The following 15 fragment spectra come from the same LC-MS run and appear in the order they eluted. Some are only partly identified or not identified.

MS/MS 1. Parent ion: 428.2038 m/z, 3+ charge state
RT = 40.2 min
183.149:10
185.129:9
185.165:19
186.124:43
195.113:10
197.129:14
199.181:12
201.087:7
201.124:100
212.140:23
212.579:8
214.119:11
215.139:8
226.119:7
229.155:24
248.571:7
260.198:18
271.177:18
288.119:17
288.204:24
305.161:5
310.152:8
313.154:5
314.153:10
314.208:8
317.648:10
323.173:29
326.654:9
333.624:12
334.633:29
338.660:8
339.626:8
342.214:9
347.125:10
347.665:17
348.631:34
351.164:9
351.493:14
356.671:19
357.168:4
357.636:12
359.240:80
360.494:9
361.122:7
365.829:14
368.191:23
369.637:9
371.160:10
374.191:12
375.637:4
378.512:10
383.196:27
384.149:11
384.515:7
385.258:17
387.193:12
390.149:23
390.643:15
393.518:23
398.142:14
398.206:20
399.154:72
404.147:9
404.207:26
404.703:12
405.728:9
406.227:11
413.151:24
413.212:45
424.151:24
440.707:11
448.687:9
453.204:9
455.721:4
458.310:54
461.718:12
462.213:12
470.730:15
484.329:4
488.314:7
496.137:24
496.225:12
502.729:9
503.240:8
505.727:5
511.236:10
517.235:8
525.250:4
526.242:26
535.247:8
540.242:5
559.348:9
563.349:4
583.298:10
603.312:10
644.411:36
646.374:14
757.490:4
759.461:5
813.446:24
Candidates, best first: none found

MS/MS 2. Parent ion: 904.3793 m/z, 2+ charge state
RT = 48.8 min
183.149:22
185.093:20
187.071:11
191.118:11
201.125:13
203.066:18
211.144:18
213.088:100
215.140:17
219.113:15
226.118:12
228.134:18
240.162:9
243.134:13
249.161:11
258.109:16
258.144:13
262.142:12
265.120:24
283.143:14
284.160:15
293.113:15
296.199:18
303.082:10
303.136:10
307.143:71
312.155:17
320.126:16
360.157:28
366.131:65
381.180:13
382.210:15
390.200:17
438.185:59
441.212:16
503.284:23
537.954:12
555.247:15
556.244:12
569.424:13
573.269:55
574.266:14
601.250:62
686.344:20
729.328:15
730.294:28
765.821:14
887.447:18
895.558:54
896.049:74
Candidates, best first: {"SDYIGDQDAIEYMC[Carbamidomethyl]K": "probable"}
Modifications: carbamidomethylation on C14
Chemical formula: C76H114N18O29S2
Precursor error: -0.0 ppm
Explained intensity: 25%
Cleavages seen: 6 of 14
Peptide ends: one end was not made by the enzyme
Residues whose order the peaks leave open: S1-D2, I4-I10, C14-K15
Fragment annotation: [(307.143, "y2+"), (366.131, "b3+"), (601.250, "y4+"), (438.185, "y3+"), (730.294, "y5+"), (203.066, "b2+")]

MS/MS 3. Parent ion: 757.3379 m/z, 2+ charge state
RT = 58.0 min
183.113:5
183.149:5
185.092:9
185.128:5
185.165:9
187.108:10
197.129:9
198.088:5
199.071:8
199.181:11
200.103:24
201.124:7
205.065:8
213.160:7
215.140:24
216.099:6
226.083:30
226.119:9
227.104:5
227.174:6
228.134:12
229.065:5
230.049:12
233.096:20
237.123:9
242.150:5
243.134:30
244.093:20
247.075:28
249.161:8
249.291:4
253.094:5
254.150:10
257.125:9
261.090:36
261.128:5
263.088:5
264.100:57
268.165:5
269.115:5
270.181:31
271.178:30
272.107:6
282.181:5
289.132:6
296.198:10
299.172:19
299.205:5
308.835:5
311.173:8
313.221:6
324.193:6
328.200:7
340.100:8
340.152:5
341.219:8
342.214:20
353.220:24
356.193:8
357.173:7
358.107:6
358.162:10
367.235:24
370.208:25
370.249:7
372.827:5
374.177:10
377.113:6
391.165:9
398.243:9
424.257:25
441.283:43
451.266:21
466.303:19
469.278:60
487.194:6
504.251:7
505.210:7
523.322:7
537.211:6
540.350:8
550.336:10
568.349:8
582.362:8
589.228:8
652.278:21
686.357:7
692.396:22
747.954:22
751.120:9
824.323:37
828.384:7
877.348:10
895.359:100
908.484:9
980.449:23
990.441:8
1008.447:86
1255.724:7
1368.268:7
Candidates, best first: {"KC[Carbamidomethyl]SEFGDAIIENM": "confident"}
Modifications: carbamidomethylation on C2
Chemical formula: C63H100N16O23S2
Precursor error: +1.6 ppm
Explained intensity: 29%
Cleavages seen: 7 of 12
Peptide ends: one end was not made by the enzyme
Residues whose order the peaks leave open: K1-C2, S3-E4, G6-D7, I10-E11, N12-M13
Fragment annotation: [(895.359, "b8+"), (1008.447, "b9+"), (264.100, "y2+"), (824.323, "b7+"), (247.075, "y2-NH3+"), (980.449, "a9+"), (652.278, "b5+"), (244.093, "int(GDA)"), (877.348, "b8-H2O+"), (990.441, "b9-H2O+"), (505.210, "b4+"), (377.113, "int(C[Carbamidomethyl]SE)"), (487.194, "b4-H2O+"), (272.107, "b2-NH3+"), (289.132, "b2+")]

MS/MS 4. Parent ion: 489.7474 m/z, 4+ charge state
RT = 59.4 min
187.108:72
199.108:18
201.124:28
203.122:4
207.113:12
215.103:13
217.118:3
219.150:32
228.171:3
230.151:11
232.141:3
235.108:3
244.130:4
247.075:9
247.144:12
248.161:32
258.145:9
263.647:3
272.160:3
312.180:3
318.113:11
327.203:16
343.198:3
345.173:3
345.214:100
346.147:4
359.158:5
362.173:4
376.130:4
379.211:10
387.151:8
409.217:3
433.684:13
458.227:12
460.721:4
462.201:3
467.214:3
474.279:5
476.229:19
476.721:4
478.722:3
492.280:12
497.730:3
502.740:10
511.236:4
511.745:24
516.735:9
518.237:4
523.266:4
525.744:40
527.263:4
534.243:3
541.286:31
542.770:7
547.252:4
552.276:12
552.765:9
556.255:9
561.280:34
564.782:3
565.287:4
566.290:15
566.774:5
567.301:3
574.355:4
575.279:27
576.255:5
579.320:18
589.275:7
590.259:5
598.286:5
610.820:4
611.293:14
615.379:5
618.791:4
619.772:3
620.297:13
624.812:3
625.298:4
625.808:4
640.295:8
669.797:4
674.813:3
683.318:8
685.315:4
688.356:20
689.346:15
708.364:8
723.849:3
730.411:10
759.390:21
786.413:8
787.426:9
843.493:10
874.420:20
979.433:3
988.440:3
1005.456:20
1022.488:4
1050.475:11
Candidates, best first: {"VKDDLQELAVVESFPTK with a calcium ion in place of two protons (+37.947 Da) (unlocalised)": "probable"}
Fragment annotation: [(345.214, "y3+"), (525.744, "b9++"), (248.161, "y2+"), (575.279, "b10++"), (579.320, "y5+"), (327.203, "y3-H2O+"), (620.297, "y11-H2O++"), (433.684, "b7++"), (492.280, "y4+"), (458.227, "b4+"), (1050.475, "b9+"), (230.151, "y2-H2O+"), (516.735, "b9-H2O++"), (708.364, "y6+"), (474.279, "y4-H2O+"), (359.158, "int(KDD)"), (1022.488, "a9+"), (979.433, "b8+"), (624.812, "b11++"), (723.849, "b13-H2O++"), (228.171, "b2+"), (343.198, "b3+")]

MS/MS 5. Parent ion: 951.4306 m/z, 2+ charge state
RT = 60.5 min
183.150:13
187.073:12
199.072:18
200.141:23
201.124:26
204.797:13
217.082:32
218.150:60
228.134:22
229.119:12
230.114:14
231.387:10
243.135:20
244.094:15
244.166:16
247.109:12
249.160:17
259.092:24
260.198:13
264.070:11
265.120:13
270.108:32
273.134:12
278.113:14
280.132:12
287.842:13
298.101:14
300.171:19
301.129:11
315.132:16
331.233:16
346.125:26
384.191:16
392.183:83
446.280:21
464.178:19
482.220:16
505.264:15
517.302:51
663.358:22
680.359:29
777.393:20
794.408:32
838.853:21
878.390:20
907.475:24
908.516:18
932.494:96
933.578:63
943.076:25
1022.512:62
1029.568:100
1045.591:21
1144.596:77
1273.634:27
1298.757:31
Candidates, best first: {"ASEEYNWDLNYGEIAK": "probable"}
Modifications: none
Chemical formula: C85H120N20O30
Precursor error: -0.7 ppm
Explained intensity: 27%
Cleavages seen: 7 of 15
Peptide ends: one end was not made by the enzyme
Residues whose order the peaks leave open: A1-W7, G12-E13, A15-K16
Fragment annotation: [(1022.512, "y9+"), (218.150, "y2+"), (517.302, "y5+"), (270.108, "b3-H2O+"), (794.408, "y7+"), (680.359, "y6+"), (201.124, "y2-NH3+"), (346.125, "int(SEE)"), (907.475, "y8+"), (200.141, "y2-H2O+"), (464.178, "int(NYGE)"), (331.233, "y3+")]

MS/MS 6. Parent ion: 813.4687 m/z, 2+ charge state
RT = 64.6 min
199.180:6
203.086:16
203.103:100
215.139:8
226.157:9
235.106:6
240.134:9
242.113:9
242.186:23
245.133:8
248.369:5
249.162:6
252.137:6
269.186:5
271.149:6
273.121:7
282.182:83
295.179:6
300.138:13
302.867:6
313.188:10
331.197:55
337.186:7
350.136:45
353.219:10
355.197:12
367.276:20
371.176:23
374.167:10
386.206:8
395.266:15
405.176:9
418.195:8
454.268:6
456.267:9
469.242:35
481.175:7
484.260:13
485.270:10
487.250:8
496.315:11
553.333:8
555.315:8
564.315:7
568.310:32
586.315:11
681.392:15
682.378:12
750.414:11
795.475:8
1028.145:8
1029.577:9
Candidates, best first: {"MAPALLTGNTIVIKPS": "probable"}
Modifications: none
Chemical formula: C73H128N18O21S
Precursor error: +0.4 ppm
Explained intensity: 51%
Cleavages seen: 7 of 15
Peptide ends: one end was not made by the enzyme
Residues whose order the peaks leave open: M1-A2, T7-I13, P15-S16
Fragment annotation: [(203.103, "y2+"), (282.182, "int(PAL)"), (331.197, "y3+"), (371.176, "b4+"), (203.086, "b2+"), (395.266, "int(PALL)"), (300.138, "b3+"), (484.260, "b5+"), (496.315, "int(PALLT)"), (313.188, "y3-H2O+"), (374.167, "int(TGNT)"), (353.219, "int(APAL)"), (1029.577, "y10+"), (240.134, "int(APA)"), (456.267, "y9-NH3++"), (553.333, "int(PALLTG)"), (386.206, "int(LTGN)"), (273.121, "int(TGN)")]

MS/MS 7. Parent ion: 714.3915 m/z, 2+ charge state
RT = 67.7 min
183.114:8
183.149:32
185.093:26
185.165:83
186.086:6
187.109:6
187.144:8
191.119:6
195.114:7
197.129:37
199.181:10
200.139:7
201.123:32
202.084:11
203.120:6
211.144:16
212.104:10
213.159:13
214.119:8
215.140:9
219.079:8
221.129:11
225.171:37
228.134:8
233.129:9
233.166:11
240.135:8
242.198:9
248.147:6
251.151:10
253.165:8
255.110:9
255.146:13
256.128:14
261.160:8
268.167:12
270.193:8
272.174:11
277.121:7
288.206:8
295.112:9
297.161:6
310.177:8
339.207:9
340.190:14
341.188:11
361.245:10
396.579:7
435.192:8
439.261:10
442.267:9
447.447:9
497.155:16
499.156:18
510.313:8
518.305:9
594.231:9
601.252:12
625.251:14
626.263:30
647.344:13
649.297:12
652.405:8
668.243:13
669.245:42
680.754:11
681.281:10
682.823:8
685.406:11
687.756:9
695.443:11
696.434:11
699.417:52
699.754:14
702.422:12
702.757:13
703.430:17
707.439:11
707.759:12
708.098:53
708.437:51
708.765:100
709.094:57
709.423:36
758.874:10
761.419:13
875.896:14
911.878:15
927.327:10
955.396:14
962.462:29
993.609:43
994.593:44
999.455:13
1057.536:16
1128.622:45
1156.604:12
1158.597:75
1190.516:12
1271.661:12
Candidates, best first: {"RIPVWEEFVPR": "likely"}
Fragment annotation: [(1158.597, "y9+"), (962.462, "y7+"), (1057.536, "b8+"), (255.146, "y2-NH3+"), (647.344, "y5+"), (1156.604, "b9+"), (1271.661, "y10+"), (272.174, "y2+"), (518.305, "y4+"), (242.198, "a2+"), (270.193, "b2+"), (652.405, "b5+"), (253.165, "b2-NH3+")]

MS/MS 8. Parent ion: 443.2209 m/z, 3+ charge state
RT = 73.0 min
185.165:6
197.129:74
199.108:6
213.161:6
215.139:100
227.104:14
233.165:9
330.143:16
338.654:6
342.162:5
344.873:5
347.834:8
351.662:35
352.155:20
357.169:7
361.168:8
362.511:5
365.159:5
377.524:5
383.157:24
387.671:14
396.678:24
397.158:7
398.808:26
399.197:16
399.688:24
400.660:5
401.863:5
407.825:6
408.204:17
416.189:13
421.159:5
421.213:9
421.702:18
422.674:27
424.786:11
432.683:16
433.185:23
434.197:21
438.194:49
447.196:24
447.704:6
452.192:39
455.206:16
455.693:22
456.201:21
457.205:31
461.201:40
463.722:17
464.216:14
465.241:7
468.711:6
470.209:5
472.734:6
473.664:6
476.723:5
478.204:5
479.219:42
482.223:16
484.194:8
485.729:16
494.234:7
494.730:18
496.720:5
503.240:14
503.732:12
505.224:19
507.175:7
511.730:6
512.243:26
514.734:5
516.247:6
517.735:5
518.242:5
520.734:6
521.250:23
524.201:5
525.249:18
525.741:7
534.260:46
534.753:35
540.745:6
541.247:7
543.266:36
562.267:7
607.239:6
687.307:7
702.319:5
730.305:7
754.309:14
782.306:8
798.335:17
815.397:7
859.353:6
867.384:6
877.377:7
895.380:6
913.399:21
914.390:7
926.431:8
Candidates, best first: unassigned

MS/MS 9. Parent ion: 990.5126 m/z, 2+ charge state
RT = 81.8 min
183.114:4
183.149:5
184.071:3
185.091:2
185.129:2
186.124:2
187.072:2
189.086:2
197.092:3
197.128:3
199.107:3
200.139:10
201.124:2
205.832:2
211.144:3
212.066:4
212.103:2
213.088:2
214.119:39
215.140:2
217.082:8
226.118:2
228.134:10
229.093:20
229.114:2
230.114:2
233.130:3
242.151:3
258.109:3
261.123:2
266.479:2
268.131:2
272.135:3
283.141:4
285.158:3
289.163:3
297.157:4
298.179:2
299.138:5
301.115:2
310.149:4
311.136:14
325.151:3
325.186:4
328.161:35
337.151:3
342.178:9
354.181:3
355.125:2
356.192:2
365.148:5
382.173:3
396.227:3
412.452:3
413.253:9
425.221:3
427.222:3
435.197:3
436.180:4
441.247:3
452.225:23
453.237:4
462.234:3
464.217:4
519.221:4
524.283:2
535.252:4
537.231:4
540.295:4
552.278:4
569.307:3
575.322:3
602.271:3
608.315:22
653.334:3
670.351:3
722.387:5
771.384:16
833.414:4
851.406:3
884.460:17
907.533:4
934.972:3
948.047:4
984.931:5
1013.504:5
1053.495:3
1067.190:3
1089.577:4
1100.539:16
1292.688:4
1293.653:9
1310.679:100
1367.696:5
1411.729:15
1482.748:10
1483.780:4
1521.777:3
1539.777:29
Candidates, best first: {"VNNLGATPLSELYGVYNR": "confident"}
Modifications: none
Chemical formula: C88H138N24O28
Precursor error: -0.3 ppm
Explained intensity: 73%
Cleavages seen: 13 of 17
Peptide ends: one end was not made by the enzyme
Residues whose order the peaks leave open: V1-N2, P8-L9, G14-V15, N17-R18
Fragment annotation: [(1310.679, "y11+"), (214.119, "b2+"), (328.161, "b3+"), (1539.777, "y14+"), (452.225, "y3+"), (608.315, "y5+"), (229.093, "int(NN)"), (884.460, "y7+"), (771.384, "y6+"), (1100.539, "y9+"), (1411.729, "y12+"), (311.136, "b3-NH3+"), (1482.748, "y13+"), (200.139, "int(NL-CO)"), (228.134, "int(NL)"), (342.178, "int(NNL)"), (413.253, "a4+"), (1293.653, "y11-NH3+"), (217.082, "int(SE)"), (183.149, "int(PL-CO)"), (1013.504, "y8+"), (183.114, "int(LS-H2O)"), (552.278, "b6-NH3+"), (310.149, "b3-H2O+"), (242.151, "int(LGA)"), (427.222, "int(PLSE)"), (1521.777, "y14-H2O+"), (211.144, "int(PL)"), (272.135, "y2-NH3+"), (670.351, "b7+"), (435.197, "y3-NH3+"), (197.092, "b2-NH3+"), (441.247, "b4+"), (285.158, "int(NLG)"), (653.334, "b7-NH3+"), (569.307, "b6+"), (199.107, "int(TP)"), (289.163, "y2+"), (212.103, "int(GAT-H2O)"), (189.086, "int(SE-CO)"), (201.124, "int(LS)"), (356.192, "int(NLGA)"), (230.114, "int(GAT)"), (186.124, "a2+")]

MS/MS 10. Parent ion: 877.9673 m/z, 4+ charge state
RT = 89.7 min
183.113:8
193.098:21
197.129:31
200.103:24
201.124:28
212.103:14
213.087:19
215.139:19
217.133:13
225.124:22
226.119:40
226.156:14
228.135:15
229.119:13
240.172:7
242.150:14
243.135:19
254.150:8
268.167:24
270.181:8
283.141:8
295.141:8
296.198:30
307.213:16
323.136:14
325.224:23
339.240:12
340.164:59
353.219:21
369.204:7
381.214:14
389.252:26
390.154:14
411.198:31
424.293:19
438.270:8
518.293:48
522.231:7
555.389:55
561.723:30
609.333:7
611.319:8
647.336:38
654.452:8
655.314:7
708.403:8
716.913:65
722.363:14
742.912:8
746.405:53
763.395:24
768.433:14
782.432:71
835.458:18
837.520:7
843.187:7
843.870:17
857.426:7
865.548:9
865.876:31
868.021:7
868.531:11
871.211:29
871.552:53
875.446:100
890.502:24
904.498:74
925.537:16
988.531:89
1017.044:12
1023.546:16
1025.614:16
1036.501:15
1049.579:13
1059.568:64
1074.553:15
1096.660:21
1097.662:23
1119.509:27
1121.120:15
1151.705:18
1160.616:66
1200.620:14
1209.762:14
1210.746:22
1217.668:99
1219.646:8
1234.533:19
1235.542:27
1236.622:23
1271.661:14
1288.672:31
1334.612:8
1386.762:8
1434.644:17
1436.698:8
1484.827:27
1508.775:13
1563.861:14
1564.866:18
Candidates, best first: {"KPVVALESTIISHGMPFPQNAQTAIEVEETIR as its M+3 isotope": "probable", "KPVVALESTIISHGMPFPQN[Deamidated]AQTAIEVEETIR as its M+2 isotope": "unlikely"}
Modifications: none
Chemical formula: C155H253N41O49S
Explained intensity: 43%
Cleavages seen: 18 of 31
Residues whose order the peaks leave open: K1-P2, A5-T9, S12-G14, P16-F17, P18-Q19, N20-A21, T30-R32
Fragment annotation (top candidate): [(875.446, "y7+"), (988.531, "y8+"), (904.498, "b17++"), (782.432, "b15++"), (1160.616, "y10+"), (716.913, "b14++"), (1059.568, "y9+"), (340.164, "int(PQN)"), (746.405, "y6+"), (518.293, "y4+"), (647.336, "y5+"), (411.198, "int(PQNA)"), (1288.672, "y11+"), (296.198, "b6-NH3++"), (389.252, "y3+"), (325.224, "b3+"), (424.293, "b4+"), (1151.705, "b11+"), (1564.866, "b15+ iso1"), (307.213, "b3-H2O+"), (925.537, "b9+"), (226.156, "b2+"), (1563.861, "b15+"), (1017.044, "b19++"), (708.403, "b14-NH3++"), (270.181, "int(VVA)")]

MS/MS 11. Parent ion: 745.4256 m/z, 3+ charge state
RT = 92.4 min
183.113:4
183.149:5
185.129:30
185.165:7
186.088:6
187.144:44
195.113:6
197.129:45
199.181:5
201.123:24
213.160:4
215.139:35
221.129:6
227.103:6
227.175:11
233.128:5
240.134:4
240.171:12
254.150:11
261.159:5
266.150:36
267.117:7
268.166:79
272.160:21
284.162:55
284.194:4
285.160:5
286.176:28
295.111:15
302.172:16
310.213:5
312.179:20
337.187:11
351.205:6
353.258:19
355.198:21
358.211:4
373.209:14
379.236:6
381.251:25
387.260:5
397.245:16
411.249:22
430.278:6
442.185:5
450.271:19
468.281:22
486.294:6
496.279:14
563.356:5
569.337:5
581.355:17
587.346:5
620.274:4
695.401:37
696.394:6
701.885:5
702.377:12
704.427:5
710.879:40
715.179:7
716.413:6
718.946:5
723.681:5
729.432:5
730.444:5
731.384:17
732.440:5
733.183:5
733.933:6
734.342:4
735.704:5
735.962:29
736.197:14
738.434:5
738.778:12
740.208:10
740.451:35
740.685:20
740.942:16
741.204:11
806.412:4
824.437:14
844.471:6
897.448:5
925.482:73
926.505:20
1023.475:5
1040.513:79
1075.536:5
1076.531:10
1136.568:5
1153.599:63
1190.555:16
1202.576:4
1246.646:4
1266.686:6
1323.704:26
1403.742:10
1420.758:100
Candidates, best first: {"LTSIAITLPGIIDTENGIVHR as its M+1 isotope": "confident"}
Modifications: none
Chemical formula: C99H169N27O31
Explained intensity: 65%
Cleavages seen: 14 of 20
Residues whose order the peaks leave open: L1-T2, I4-A5, I6-L8, G17-I18, H20-R21
Fragment annotation: [(1420.758, "y13+"), (1040.513, "y9+"), (268.166, "int(LPG)"), (925.482, "y8+"), (1153.599, "y10+"), (284.162, "b3-H2O+"), (197.129, "b2-H2O+"), (187.144, "a2+"), (710.879, "y13++"), (695.401, "y6+"), (215.139, "b2+"), (185.129, "int(IA)"), (286.176, "int(AIT)"), (1323.704, "y12+"), (381.251, "int(LPGI)"), (201.123, "int(SI)"), (411.249, "y3+"), (468.281, "b5-H2O+"), (272.160, "int(SIA)"), (312.179, "y2+"), (581.355, "y5+"), (302.172, "b3+"), (397.245, "b4-H2O+"), (496.279, "int(PGIID)"), (373.209, "int(TSIA)"), (824.437, "y7+"), (702.377, "y13-NH3++"), (254.150, "int(SIA-H2O)"), (227.175, "int(II)"), (1403.742, "y13-NH3+"), (185.165, "int(IV-CO)"), (486.294, "b5+"), (1266.686, "y11+"), (701.885, "y13-H2O++"), (199.181, "int(II-CO)"), (1136.568, "y10-NH3+"), (1023.475, "y9-NH3+"), (183.113, "int(SI-H2O)"), (213.160, "int(IV)")]

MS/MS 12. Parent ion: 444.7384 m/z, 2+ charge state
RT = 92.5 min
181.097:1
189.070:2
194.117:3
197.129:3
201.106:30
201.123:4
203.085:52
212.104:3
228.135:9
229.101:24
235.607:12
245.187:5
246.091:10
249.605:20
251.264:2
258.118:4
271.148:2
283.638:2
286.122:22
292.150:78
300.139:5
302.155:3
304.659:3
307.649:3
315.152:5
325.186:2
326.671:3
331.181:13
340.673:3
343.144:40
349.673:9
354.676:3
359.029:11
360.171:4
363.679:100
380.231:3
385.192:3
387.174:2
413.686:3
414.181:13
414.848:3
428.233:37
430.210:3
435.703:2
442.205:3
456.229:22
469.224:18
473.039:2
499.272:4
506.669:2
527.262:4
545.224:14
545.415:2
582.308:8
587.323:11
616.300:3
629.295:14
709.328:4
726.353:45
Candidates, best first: no peptide assigned

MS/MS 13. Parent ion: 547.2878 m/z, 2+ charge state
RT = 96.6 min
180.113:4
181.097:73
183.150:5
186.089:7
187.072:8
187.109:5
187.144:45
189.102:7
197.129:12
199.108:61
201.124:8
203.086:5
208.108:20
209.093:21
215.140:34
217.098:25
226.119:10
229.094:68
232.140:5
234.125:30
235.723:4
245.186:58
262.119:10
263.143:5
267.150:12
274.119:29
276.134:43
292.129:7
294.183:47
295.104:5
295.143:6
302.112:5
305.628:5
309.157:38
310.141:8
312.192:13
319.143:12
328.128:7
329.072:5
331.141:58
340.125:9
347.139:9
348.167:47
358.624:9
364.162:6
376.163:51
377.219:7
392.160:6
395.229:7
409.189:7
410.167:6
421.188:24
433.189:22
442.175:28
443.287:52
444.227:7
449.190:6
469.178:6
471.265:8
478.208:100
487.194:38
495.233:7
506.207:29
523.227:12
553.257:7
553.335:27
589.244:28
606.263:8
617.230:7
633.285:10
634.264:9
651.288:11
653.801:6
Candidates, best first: {"GGNFFQPTIL": "confident"}
Modifications: none
Chemical formula: C52H76N12O14
Precursor error: +0.6 ppm
Explained intensity: 32%
Cleavages seen: 5 of 9
Peptide ends: one end was not made by the enzyme
Residues whose order the peaks leave open: G1-N3, P7-T8
Fragment annotation: [(229.094, "b3+"), (245.186, "y2+"), (443.287, "y4+"), (376.163, "b4+"), (348.167, "a4+"), (294.183, "int(PTI-H2O)"), (506.207, "b5-NH3+"), (553.335, "y5-H2O+"), (312.192, "int(PTI)"), (523.227, "b5+"), (319.143, "int(GNF)"), (651.288, "b6+"), (633.285, "b6-H2O+"), (634.264, "b6-NH3+"), (495.233, "a5+"), (409.189, "int(NFF)")]

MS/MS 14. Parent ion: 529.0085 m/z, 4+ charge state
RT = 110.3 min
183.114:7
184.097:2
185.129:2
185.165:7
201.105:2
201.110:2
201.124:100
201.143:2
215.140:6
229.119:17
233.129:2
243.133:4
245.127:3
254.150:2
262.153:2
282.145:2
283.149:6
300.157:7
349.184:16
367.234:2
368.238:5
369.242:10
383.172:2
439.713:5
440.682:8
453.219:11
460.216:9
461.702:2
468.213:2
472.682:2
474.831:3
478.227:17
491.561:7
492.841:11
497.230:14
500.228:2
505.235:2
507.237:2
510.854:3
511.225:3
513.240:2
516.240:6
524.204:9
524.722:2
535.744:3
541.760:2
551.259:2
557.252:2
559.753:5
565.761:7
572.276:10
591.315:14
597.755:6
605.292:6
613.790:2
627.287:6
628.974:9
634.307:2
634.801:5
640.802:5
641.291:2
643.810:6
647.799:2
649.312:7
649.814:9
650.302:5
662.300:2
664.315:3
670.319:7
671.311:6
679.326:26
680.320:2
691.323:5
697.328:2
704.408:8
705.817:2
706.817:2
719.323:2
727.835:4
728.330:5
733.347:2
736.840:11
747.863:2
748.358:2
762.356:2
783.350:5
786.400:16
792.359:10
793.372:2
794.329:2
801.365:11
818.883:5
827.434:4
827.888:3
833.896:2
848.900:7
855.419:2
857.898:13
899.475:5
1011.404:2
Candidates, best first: unidentified

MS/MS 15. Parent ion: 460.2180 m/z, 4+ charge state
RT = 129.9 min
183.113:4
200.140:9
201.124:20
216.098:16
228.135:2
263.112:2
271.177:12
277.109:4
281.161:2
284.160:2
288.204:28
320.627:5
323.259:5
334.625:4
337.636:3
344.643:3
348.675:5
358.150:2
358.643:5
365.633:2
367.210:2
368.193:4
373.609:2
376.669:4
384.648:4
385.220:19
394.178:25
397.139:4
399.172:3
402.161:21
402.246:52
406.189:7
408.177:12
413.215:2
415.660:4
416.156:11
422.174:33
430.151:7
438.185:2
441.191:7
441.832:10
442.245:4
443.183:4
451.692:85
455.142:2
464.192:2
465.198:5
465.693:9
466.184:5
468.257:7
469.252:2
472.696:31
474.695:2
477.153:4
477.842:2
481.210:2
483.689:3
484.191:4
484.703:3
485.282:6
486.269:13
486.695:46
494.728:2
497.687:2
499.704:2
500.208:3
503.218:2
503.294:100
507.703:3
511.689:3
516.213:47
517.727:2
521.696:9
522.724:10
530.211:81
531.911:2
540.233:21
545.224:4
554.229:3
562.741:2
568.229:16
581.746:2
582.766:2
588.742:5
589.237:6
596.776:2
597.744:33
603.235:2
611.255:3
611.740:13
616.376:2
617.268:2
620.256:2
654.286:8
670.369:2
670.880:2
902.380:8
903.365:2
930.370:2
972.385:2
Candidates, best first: {"DILC[Carbamidomethyl]QYVEYITNIR plus a potassium ion in place of a proton (+37.956 Da), site not determined": "possible"}
Fragment annotation: [(503.294, "y4+"), (402.246, "y3+"), (288.204, "y2+"), (385.220, "y3-NH3+"), (486.269, "y4-NH3+"), (271.177, "y2-NH3+"), (485.282, "y4-H2O+"), (616.376, "y5+")]

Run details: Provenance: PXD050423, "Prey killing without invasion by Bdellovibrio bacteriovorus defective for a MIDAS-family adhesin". Proteomics of empty E. coli prey bdelloplasts left after predation by a Bdellovibrio bacteriovorus mutant lacking the MIDAS adhesin gene bd0875. The aim was to show that predator proteins secreted during failed invasion remain in the dead prey. A single enriched sample was analysed. Experimental condition: organism: Escherichia coli prey with Bdellovibrio bacteriovorus predator; strain: B. bacteriovorus HD100 Δbd0875 on E. coli S17-1; material: empty bdelloplasts enriched by Percoll gradient; genotype: predator deletion of bd0875 (MIDAS adhesin). The proteins were cleaved with trypsin. Acquisition: HCD on Q Exactive.